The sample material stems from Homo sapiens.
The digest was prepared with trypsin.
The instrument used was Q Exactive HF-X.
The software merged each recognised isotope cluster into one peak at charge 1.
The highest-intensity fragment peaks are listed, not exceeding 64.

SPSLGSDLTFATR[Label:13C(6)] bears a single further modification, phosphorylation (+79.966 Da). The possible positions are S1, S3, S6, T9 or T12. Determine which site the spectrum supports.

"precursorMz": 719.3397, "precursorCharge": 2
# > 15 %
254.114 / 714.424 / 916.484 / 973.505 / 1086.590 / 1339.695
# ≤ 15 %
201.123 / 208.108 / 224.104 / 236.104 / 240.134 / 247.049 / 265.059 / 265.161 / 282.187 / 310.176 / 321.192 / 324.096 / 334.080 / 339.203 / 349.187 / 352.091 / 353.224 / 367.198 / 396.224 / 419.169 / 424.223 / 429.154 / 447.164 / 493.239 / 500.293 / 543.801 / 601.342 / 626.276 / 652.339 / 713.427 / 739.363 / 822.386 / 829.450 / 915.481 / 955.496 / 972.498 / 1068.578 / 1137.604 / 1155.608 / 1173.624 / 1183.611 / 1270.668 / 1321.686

The position is S1, as in S[Phospho]PSLGSDLTFATR[Label:13C(6)]. Judged by b2+ at 265.059, y11+ at 1173.624 and y12+ at 1270.668, the fit is to S1 and not to S3. Ion(s) y8+ at 916.484, y9+ at 973.505 and y10+ at 1086.590: match for S1, no match for S6. Ion evidence (y8+ at 916.484, y9+ at 973.505 and y10+ at 1086.590) fits S1, not T9.

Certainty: near certain, 99%
Fragment assignments: 201.123 is SL internal; 247.049 is b2-H2O+; 254.114 is b3-H3PO4+; 265.059 is b2+; 265.161 is y2-NH3+; 282.187 is y2+; 324.096 is a3+; 334.080 is b3-H2O+; 352.091 is b3+; 353.224 is y3+; 367.198 is b4-H3PO4+; 424.223 is b5-H3PO4+; 447.164 is b4-H2O+; 500.293 is y4+; 543.801 is y10++; 601.342 is y5+; 626.276 is b7-H3PO4+; 714.424 is y6+; 739.363 is b8-H3PO4+; 829.450 is y7+; 916.484 is y8+; 955.496 is y9-H2O+; 973.505 is y9+; 1068.578 is y10-H2O+; 1086.590 is y10+; 1155.608 is y11-H2O+; 1173.624 is y11+; 1270.668 is y12+